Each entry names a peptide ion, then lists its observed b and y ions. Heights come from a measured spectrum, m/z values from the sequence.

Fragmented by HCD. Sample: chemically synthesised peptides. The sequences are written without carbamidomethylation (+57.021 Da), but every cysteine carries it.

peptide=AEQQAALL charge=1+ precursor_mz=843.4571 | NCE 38
201.09 | 100 b2; 245.19 | 12 y2; 329.15 | 76 b3; 457.20 | 34 b4; 528.24 | 33 b5; 599.28 | 7 b6

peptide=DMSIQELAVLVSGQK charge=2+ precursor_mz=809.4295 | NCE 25
147.11 | 6 y1; 247.07 | 15 b2; 332.19 | 14 y3; 334.11 | 34 b3; 419.22 | 49 y4; 447.19 | 9 b4
518.29 | 27 y5; 586.34 | 7 y11^2; 631.38 | 44 y6; 704.29 | 19 b6; 730.45 | 36 y7; 801.48 | 67 y8
817.38 | 8 b7; 888.41 | 13 b8; 914.57 | 51 y9; 987.48 | 15 b9; 1043.61 | 62 y10; 1100.57 | 6 b10
1171.67 | 100 y11; 1284.75 | 13 y12; 1371.78 | 15 y13

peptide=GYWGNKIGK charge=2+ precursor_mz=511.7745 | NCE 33
147.11 | 13 y1; 204.13 | 24 y2; 221.09 | 12 b2; 317.22 | 14 y3; 401.73 | 44 y7^2; 407.17 | 3 b3
445.31 | 8 y4; 464.19 | 2 b4; 483.26 | 10 y8^2; 559.36 | 9 y5; 616.38 | 100 y6; 802.46 | 75 y7
819.41 | 8 b7; 876.44 | 2 b8

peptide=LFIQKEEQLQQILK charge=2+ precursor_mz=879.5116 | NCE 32
147.11 | 19 y1; 260.20 | 29 y2; 261.16 | 100 b2; 373.28 | 12 y3; 374.24 | 14 b3; 501.34 | 12 y4
502.30 | 6 b4; 508.77 | 2 b8^2; 565.32 | 3 b9^2; 628.86 | 9 y10^2; 629.40 | 15 y5; 630.40 | 6 b5
692.89 | 6 y11^2; 693.37 | 11 b11^2; 742.48 | 11 y6; 749.44 | 10 y12^2; 759.44 | 8 b6; 822.97 | 5 y13^2
870.54 | 9 y7; 888.48 | 5 b7; 999.58 | 15 y8; 1016.54 | 6 b8; 1128.63 | 27 y9; 1129.63 | 21 b9
1256.72 | 22 y10; 1384.78 | 8 y11; 1497.86 | 4 y12

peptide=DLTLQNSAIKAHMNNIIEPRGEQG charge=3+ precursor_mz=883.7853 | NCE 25
229.12 | 25 b2; 330.17 | 75 b3; 643.32 | 50 y6; 769.39 | 25 b14^2; 772.36 | 25 y7; 826.41 | 50 b15^2
847.43 | 50 y15^2; 882.96 | 25 b16^2; 885.44 | 100 y8; 1040.02 | 50 y19^2; 1104.05 | 50 y20^2

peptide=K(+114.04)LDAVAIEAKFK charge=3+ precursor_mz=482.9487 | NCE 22
147.11 | 6 y1; 294.18 | 6 y2; 311.68 | 9 y5^2; 356.23 | 7 b2; 356.70 | 10 b6^2; 368.22 | 46 y6^2
403.74 | 30 y7^2; 413.25 | 5 b7^2; 422.28 | 7 y3; 453.28 | 6 y8^2; 471.26 | 7 b3; 477.77 | 6 b8^2
488.79 | 4 y9^2; 493.31 | 33 y4; 542.29 | 36 b4; 546.31 | 22 y10^2; 622.36 | 92 y5; 641.36 | 48 b5
650.87 | 8 b11^2; 712.40 | 100 b6; 735.44 | 35 y6; 806.48 | 36 y7; 825.48 | 13 b7

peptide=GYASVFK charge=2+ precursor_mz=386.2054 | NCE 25
147.11 | 6 y1; 221.09 | 25 b2; 292.13 | 3 b3; 294.18 | 23 y2; 357.69 | 4 y6^2; 393.25 | 6 y3
480.28 | 23 y4; 551.32 | 100 y5

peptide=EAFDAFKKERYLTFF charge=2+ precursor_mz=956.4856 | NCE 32
166.09 | 11 y1; 201.09 | 46 b2; 313.15 | 24 y2; 348.16 | 11 b3; 414.20 | 3 y3; 463.18 | 27 b4
534.22 | 30 b5; 611.81 | 3 b10^2; 616.35 | 5 y9^2; 681.29 | 5 b6; 689.88 | 8 y10^2; 693.35 | 14 b11^2
725.40 | 30 y11^2; 749.89 | 43 b12^2; 782.91 | 24 y12^2; 800.41 | 49 b13^2; 846.45 | 24 y6; 856.45 | 32 y13^2
873.95 | 57 b14^2; 891.96 | 19 y14^2; 937.48 | 5 b8; 975.49 | 51 y7; 1103.59 | 100 y8; 1222.62 | 5 b10
1231.68 | 73 y9; 1378.75 | 43 y10; 1385.68 | 3 b11; 1449.79 | 24 y11; 1564.82 | 19 y12; 1711.88 | 5 y13